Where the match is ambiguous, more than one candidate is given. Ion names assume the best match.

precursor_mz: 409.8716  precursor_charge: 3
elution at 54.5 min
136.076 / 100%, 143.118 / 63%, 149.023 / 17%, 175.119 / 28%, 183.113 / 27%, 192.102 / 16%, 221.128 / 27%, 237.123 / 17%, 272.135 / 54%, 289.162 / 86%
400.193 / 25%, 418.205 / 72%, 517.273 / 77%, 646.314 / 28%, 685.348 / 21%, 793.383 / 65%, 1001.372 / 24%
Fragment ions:
175.119  y1+
289.162  y2+
418.205  y3+
517.273  y4+
646.314  y5+
793.383  y6+
272.135  y2-NH3+
400.193  y3-H2O+
143.118  a2+
136.076  imm Y
Best hit: GLYTFEVENR
Confidence: 0.99
Modifications: none
Monoisotopic mass: 1226.5932 Da
Intensity explained: 80%
Protein: Titin (Ttn, A2ASS6)
Protein positions: 7601-7610
Neutral mass: 1226.593 Da
Order taken from the database: G1-T4

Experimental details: Sample: Mus musculus. Experimental condition: material: soleus muscle fiber sarcoplasm, laser-microdissected; extract: tryptic digest. Proteins were proteolysed with trypsin. The instrument was Q Exactive.